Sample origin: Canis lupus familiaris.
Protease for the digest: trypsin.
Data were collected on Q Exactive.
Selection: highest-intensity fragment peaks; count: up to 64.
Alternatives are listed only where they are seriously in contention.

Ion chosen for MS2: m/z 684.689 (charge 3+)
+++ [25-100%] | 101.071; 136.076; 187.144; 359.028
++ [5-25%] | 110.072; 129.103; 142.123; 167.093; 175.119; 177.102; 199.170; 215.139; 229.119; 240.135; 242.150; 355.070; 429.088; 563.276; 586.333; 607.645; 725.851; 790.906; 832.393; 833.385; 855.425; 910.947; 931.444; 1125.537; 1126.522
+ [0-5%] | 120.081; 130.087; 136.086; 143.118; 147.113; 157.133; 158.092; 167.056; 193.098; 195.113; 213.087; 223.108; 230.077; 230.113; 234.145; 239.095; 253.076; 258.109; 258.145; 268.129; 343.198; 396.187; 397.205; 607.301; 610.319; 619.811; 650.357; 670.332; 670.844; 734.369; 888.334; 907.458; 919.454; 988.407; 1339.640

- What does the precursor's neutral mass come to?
  2051.045 Da, the result of (m/z minus 1.00728) times 3.

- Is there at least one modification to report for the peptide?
  Yes - carbamidomethylation on H9.

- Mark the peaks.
  175.119	y1
832.393	y7
931.444	y8
1125.537	y9
563.276	y9 2+
619.811	y10 2+
670.332	y11 2+
734.369	y12 2+
790.906	y13 2+
855.425	y14 2+
919.454	y15 2+
215.139	b2
343.198	b3
158.092	y1-NH3
725.851	y12-NH3 2+
910.947	y15-NH3 2+
187.144	a2
230.113	int(QT)
242.150	int(IQ)
258.109	int(QE)
101.071	immonium Q
110.072	immonium H

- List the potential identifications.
  TIQELQTLH[Carbamidomethyl]VSEQNAQR (90%)

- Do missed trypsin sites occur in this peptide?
  No site was missed.